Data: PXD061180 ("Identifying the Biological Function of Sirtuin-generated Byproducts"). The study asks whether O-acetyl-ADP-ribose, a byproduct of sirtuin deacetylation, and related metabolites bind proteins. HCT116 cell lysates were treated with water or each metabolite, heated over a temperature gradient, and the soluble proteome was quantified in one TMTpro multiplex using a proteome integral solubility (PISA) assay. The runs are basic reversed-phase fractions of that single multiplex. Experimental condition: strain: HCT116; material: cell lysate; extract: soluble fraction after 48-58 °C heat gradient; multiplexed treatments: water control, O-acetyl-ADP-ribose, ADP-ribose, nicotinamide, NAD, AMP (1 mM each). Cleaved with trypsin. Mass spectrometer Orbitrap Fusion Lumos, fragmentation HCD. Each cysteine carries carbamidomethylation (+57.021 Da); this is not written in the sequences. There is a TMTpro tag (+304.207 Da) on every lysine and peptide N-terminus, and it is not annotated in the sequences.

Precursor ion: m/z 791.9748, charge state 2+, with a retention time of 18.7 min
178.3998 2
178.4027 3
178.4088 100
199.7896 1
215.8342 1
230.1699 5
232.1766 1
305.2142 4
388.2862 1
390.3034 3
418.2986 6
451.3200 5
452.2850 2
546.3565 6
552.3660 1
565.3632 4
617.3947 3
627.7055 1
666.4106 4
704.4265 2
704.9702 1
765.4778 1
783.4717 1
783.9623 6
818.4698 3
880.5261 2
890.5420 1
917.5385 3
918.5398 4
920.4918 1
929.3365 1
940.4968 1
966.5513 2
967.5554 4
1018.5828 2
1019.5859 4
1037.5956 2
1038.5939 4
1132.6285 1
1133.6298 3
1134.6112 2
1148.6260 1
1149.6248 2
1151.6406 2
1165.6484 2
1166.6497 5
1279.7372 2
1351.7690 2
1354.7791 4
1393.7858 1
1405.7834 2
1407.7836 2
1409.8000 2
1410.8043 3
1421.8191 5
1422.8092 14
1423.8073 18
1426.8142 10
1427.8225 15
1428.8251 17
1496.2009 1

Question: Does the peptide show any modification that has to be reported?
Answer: No modifications to list.

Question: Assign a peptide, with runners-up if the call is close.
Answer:
- LQASNVTNK	99%

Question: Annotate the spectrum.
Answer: 305.2142 = tag ion, 390.3034 = a1, 418.2986 = b1, 451.3200 = y1, 546.3565 = b2, 565.3632 = y2, 617.3947 = b3, 666.4106 = y3, 704.4265 = b4, 765.4778 = y4, 818.4698 = b5, 917.5385 = b6, 966.5513 = y6, 1018.5828 = b7, 1019.5859 = y7-H2O, 1037.5956 = y7, 1132.6285 = b8, 1148.6260 = y8-NH3, 1165.6484 = y8

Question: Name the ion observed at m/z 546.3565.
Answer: At m/z 546.3565: b2, corresponding to the first 2 residues (LQ), charge 1+.

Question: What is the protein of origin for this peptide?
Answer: RNA-binding protein Raly (RALY, Q9UKM9), residues 5 to 13.